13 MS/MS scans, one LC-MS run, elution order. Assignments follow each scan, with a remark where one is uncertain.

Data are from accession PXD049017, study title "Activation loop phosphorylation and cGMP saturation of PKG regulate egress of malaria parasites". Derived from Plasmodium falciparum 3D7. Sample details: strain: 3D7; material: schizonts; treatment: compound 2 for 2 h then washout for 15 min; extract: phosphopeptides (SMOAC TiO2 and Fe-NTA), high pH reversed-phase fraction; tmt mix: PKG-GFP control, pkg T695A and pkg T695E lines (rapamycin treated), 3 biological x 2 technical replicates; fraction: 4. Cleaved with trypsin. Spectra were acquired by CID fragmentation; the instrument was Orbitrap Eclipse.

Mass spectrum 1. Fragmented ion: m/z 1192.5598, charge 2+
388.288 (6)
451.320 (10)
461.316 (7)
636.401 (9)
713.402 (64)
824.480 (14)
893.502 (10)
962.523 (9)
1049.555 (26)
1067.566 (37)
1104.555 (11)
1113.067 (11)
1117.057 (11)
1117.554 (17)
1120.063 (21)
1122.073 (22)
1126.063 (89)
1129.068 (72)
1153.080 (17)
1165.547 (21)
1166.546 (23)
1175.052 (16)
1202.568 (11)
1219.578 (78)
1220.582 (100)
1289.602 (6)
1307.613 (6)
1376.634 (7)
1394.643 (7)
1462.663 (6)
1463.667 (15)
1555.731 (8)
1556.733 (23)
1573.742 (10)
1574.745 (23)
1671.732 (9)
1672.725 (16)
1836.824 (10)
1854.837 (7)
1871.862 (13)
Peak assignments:
451.320 y1 +K(tmtpro)
636.401 y3 +GQ
824.480 y5 +ST
1165.547 y8 +SSS(ph)
1671.732 y12
461.316 b1 +(tmtpro)-R
713.402 b3 +HD
1104.555 b6 +NYN
1219.578 b7 +D
893.502 y6-H3PO4
1067.566 y8-H3PO4
1573.742 y12-H3PO4
1462.663 b10-H3PO4
1166.546 y8 isotope
1220.582 b7 isotope
1672.725 y12 isotope
Proposed peptides:
1) (tmtpro)-RHDNYNDSSS(ph)STGQK(tmtpro) - 0.85
2) (tmtpro)-RHDNYNDSS(ph)SSTGQK(tmtpro) - 0.05
Precursor error: -0.0 ppm; Organism: Plasmodium falciparum; Residues the ladder does not order: H2-D3, N4-N6, S8-S10, S11-T12, G13-Q14

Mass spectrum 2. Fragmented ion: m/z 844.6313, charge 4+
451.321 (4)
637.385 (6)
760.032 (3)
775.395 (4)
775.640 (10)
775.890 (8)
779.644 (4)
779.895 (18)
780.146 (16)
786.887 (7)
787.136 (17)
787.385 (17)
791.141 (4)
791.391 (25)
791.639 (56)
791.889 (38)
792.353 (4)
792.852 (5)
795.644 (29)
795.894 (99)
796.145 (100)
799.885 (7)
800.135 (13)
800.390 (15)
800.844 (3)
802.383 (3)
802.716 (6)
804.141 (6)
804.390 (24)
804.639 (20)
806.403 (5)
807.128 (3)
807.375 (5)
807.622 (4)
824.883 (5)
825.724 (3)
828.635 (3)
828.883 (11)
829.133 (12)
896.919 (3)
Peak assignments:
451.321 y1 +K(tmtpro)
637.385 y3 +GE
804.390 y4 +S(ph)
896.919 y9^2+
792.353 b11^2+
802.383 b15^3+
828.635 precursor-CH4SO^4+
792.852 b11^2+ isotope
802.716 b15^3+ isotope
828.883 precursor-CH4SO^4+ isotope
829.133 precursor-CH4SO^4+ 2nd isotope
Proposed peptides:
1) (tmtpro)-MTHNHSNNNNDNM(ox)K(tmtpro)QS(ph)S(ph)GEK(tmtpro) - 0.70
2) (tmtpro)-M(ox)THNHSNNNNDNMK(tmtpro)QS(ph)S(ph)GEK(tmtpro) - 0.15
3) something else - 0.15
Organism: Plasmodium falciparum

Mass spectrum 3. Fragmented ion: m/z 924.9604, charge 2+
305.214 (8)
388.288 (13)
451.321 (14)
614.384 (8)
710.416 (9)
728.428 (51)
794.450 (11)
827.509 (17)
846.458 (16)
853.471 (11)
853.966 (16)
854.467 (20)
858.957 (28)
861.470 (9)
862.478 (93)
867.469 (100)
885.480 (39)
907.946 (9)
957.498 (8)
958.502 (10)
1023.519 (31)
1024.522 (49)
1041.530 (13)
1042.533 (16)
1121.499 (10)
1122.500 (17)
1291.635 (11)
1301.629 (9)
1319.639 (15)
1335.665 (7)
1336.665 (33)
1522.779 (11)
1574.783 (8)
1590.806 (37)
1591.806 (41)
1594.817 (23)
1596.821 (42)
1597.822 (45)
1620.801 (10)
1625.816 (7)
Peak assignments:
451.321 y1 +K(tmtpro)
614.384 y2 +Y
728.428 y3 +N
957.498 y5 +ND
1121.499 b6
710.416 y3-H2O
794.450 b4-H3PO4
1023.519 b6-H3PO4
305.214 whole tag
Proposed peptides:
1) (tmtpro)-RTYS(ph)NDNYK(tmtpro) - 0.65
2) (tmtpro)-RT(ph)YSNDNYK(tmtpro) - 0.25
Organism: Plasmodium falciparum

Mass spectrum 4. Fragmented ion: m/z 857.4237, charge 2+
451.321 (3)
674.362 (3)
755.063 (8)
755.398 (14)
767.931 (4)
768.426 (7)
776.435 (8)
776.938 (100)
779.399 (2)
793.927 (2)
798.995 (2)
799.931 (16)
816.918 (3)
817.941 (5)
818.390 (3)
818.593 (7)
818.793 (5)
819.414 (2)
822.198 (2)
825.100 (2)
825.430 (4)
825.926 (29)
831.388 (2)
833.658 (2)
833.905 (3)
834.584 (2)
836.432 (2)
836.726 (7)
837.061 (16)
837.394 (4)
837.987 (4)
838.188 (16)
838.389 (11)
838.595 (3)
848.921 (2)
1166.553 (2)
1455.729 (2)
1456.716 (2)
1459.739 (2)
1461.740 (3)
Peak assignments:
451.321 y1 +K(tmtpro)
848.921 precursor-NH3^2+
Proposed peptides:
1) (tmtpro)-SNM(ox)LS(ph)NSEK(tmtpro) - 0.30
2) (tmtpro)-S(ph)NM(ox)LSNSEK(tmtpro) - 0.15
3) (tmtpro)-SNM(ox)LSNS(ph)EK(tmtpro) - 0.10
4) something else - 0.45

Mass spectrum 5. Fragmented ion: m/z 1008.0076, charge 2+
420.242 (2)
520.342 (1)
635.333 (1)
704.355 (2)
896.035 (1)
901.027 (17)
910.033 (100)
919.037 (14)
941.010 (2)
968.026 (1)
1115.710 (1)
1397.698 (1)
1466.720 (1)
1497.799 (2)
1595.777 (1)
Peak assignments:
1595.777 y7
420.242 b1 +(tmtpro)-D
635.333 b3 +TN
1397.698 b6 +S(ph)YK(tmtpro)
520.342 y2-H3PO4
1115.710 y4-H3PO4
1497.799 y7-H3PO4
704.355 b4-H3PO4
1466.720 b7-H3PO4
Proposed peptides:
1) (tmtpro)-DTNS(ph)YK(tmtpro)S(ph)K(tmtpro) - 0.85
2) something else - 0.15
Precursor error: +0.6 ppm; Organism: Plasmodium falciparum; Residues the ladder does not order: T2-N3, S4-K6, S7-K8

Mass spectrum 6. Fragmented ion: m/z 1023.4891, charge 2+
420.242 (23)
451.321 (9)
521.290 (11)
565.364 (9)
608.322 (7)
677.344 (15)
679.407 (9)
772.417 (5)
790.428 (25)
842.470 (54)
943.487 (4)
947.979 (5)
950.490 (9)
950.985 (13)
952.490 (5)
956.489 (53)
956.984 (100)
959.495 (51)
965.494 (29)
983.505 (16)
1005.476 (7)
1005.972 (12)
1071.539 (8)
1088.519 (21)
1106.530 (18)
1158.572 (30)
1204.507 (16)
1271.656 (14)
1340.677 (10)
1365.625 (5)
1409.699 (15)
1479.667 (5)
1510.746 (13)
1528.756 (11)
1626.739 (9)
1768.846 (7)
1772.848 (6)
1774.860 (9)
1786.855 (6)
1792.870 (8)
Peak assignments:
451.321 y1 +K(tmtpro)
565.364 y2 +N
679.407 y3 +N
842.470 y4 +Y
1071.539 y6 +ND
1158.572 y7 +S
1271.656 y8 +I
1626.739 y11 +TSS(ph)
420.242 b1 +(tmtpro)-D
521.290 b2 +T
608.322 b3 +S
1204.507 b8
1340.677 y9-H3PO4
1528.756 y11-H3PO4
677.344 b4-H3PO4
790.428 b5-H3PO4
1106.530 b8-H3PO4
Proposed peptides:
1) (tmtpro)-DTSS(ph)ISNDYNNK(tmtpro) - 0.98
Precursor error: +1.8 ppm; Organism: Plasmodium falciparum; Residues the ladder does not order: N7-D8

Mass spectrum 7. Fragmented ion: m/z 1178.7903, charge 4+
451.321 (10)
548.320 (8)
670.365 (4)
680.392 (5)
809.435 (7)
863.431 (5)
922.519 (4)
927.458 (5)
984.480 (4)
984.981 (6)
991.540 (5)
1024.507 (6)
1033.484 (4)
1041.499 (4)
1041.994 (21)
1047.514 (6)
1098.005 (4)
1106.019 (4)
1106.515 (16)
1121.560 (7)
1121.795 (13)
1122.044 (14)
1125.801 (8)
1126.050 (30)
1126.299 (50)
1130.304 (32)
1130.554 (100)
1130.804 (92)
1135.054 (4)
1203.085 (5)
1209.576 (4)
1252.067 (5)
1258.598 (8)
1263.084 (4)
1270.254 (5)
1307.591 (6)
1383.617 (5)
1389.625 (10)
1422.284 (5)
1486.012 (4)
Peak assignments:
451.321 y1 +K(tmtpro)
680.392 y3 +ND
809.435 y4 +E
922.519 y5 +I
548.320 b4^2+
1041.499 b12^2+
1106.019 b13^2+ +E
991.540 y6-H3PO4
1307.591 y16-NH3^2+
Proposed peptides:
1) (tmtpro)-EK(tmtpro)NDQNEEEQNDEPTNK(tmtpro)NS(ph)EEES(ph)IENDK(tmtpro) - 0.60
2) (tmtpro)-EK(tmtpro)NDQNEEEQNDEPT(ph)NK(tmtpro)NSEEES(ph)IENDK(tmtpro) - 0.25
3) something else - 0.15
Organism: Plasmodium falciparum

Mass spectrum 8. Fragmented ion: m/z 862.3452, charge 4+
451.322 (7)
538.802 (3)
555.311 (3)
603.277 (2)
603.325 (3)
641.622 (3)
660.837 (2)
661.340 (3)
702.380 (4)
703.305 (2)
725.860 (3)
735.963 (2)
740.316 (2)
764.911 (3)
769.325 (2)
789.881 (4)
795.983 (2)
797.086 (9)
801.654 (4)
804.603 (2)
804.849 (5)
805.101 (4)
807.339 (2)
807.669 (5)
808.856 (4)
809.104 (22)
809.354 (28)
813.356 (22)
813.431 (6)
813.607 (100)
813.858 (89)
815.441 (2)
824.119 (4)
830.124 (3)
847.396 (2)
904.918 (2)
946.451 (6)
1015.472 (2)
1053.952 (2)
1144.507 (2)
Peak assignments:
451.322 y1 +K(tmtpro)
538.802 y6^2+
603.325 y7^2+ +E
660.837 y8^2+ +D
789.881 y10^2+ +EE
847.396 y11^2+ +D
603.277 y12^3+ +N
641.622 y13^3+ +D
555.311 b2 +(tmtpro)-SY
702.380 b3 +F
946.451 b5 +ED
1053.952 y15-H3PO4^2+
1015.472 b6-H3PO4
1144.507 b7-H3PO4
661.340 y8^2+ isotope
Proposed peptides:
1) (tmtpro)-SYFEDS(ph)ES(ph)DDNDEEDEHRNSMK(tmtpro) - 0.90
Precursor error: +1.5 ppm; Organism: Plasmodium falciparum; Residues the ladder does not order: S1-Y2, E4-D5, S6-D9, H17-M21

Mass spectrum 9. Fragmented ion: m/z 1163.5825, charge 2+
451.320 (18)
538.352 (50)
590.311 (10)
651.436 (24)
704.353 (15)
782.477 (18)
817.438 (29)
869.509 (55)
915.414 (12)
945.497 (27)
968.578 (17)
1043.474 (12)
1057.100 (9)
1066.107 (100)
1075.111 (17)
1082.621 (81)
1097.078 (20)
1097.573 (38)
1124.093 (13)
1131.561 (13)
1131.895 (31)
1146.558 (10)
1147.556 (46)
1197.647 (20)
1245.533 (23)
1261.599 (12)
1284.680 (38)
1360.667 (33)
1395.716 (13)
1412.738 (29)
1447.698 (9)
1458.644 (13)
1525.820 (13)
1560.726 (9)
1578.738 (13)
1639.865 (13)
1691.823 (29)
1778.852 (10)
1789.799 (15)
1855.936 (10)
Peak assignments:
451.320 y1 +K(tmtpro)
538.352 y2 +S
651.436 y3 +I
782.477 y4 +M
869.509 y5 +S
968.578 y6 +V
1082.621 y7 +N
915.414 b5
1043.474 b6 +Q
590.311 b3-H3PO4
704.353 b4-H3PO4
817.438 b5-H3PO4
945.497 b6-H3PO4
Proposed peptides:
1) (tmtpro)-SS(ph)ENIQSNNVSMISK(tmtpro) - 0.50
2) (tmtpro)-S(ph)SENIQSNNVSMISK(tmtpro) - 0.45
Organism: Plasmodium falciparum

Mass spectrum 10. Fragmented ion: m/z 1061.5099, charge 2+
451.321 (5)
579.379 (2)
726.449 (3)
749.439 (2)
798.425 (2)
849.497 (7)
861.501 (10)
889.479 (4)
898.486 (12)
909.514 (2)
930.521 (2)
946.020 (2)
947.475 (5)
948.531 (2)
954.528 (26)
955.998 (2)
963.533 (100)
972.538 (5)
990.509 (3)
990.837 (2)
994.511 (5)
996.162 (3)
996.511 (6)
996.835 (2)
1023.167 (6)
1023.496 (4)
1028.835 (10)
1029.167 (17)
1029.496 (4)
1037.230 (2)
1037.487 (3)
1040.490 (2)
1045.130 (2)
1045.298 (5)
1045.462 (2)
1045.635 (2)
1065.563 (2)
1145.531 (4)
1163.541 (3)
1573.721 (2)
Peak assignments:
451.321 y1 +K(tmtpro)
579.379 y2 +Q
726.449 y3 +F
947.475 y10^2+
861.501 b5
948.531 b6 +S
909.514 y5-H3PO4
1163.541 y7-H3PO4
798.425 y8-H3PO4^2+
898.486 y10-H3PO4^2+
955.998 y11-H3PO4^2+
930.521 b6-H2O
1573.721 b11-H3PO4
Proposed peptides:
1) (ac)-ADSIK(tmtpro)SS(ph)NS(ph)FQK(tmtpro) - 0.85
2) (ac)-ADSIK(tmtpro)S(ph)SNS(ph)FQK(tmtpro) - 0.10
Precursor error: +0.5 ppm; Organism: Plasmodium falciparum; Residues the ladder does not order: A1-D2, S3-K5, S7-S9

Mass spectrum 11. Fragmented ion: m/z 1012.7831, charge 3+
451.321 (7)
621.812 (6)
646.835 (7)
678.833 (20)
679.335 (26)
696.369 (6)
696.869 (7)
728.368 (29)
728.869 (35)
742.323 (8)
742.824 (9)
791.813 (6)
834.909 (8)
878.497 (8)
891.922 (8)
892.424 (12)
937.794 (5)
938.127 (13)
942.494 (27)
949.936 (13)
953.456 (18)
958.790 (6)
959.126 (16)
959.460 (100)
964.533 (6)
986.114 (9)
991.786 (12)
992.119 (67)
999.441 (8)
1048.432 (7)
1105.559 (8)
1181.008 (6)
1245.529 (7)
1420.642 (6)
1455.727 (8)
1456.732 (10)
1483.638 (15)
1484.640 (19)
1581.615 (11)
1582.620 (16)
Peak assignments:
451.321 y1 +K(tmtpro)
1581.615 y10
942.494 b5
1105.559 b6 +Y
621.812 b7^2+ +H
678.833 b8^2+ +N
1455.727 b9 +V
728.368 b9^2+
891.922 b12^2+ +PDD
1483.638 y10-H3PO4
742.323 y10-H3PO4^2+
878.497 b5-CH4SO
679.335 b8^2+ isotope
728.869 b9^2+ isotope
742.824 y10-H3PO4^2+ isotope
892.424 b12^2+ isotope
1456.732 b9 isotope
1484.640 y10-H3PO4 isotope
1582.620 y10 isotope
Proposed peptides:
1) (tmtpro)-VM(ox)IYDYHNVPDDDNM(ox)MS(ph)EK(tmtpro) - 0.45
2) (tmtpro)-VM(ox)IYDYHNVPDDDNMM(ox)S(ph)EK(tmtpro) - 0.45
Organism: Plasmodium falciparum

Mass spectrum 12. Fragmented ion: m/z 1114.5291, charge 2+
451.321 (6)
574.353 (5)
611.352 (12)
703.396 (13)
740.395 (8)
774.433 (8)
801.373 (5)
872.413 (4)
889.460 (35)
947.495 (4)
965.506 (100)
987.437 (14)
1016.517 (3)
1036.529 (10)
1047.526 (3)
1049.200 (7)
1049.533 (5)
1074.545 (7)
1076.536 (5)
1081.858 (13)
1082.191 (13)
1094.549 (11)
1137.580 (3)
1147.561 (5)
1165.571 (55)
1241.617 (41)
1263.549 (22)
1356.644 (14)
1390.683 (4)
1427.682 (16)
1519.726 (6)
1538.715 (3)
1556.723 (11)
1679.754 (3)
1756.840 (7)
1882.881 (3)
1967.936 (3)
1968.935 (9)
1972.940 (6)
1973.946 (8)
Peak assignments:
451.321 y1 +K(tmtpro)
611.352 y2 +C(cam)
740.395 y3 +E
965.506 y5 +PQ
1094.549 y6 +E
1241.617 y7 +F
1356.644 y8 +D
1427.682 y9 +A
1556.723 y10 +E
1756.840 y12 +SI
801.373 b4
872.413 b5 +A
987.437 b6 +D
1263.549 b8 +FE
947.495 y5-H2O
1076.536 y6-H2O
1538.715 y10-H2O
574.353 b3-H3PO4
703.396 b4-H3PO4
774.433 b5-H3PO4
889.460 b6-H3PO4
1036.529 b7-H3PO4
1165.571 b8-H3PO4
1390.683 b10-H3PO4
1519.726 b11-H3PO4
1679.754 b12-H3PO4
Proposed peptides:
1) (tmtpro)-S(ph)SIEADFEPQEC(cam)K(tmtpro) - 0.95
Precursor error: +3.2 ppm; Organism: Plasmodium falciparum; Residues the ladder does not order: S2-I3, P9-Q10

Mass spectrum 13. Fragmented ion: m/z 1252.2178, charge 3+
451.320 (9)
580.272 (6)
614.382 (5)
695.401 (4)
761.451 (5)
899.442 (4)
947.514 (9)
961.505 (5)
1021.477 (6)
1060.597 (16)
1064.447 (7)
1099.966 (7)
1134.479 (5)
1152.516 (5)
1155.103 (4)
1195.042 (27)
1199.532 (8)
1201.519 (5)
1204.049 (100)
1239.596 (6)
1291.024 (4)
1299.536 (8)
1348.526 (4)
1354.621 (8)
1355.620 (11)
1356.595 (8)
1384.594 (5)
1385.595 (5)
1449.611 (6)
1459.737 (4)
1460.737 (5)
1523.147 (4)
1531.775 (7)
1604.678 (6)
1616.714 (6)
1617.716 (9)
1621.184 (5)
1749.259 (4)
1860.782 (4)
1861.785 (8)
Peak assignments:
451.320 y1 +K(tmtpro)
614.382 y2 +Y
761.451 y3 +F
947.514 y5 +GE
1060.597 y6 +L
695.401 b3 +(tmtpro)-IYN
961.505 b5 +HE
1239.596 b7 +YD
1354.621 b8 +D
1616.714 b10 +FD
1860.782 b12 +ED
1459.737 y10-H3PO4
1355.620 b8 isotope
1460.737 y10-H3PO4 isotope
1617.716 b10 isotope
1861.785 b12 isotope
Proposed peptides:
1) (tmtpro)-IYNHEYDDFDEDEHAS(ph)TNDLGEFYK(tmtpro) - 0.65
2) (tmtpro)-IYNHEYDDFDEDEHAST(ph)NDLGEFYK(tmtpro) - 0.35
Organism: Plasmodium falciparum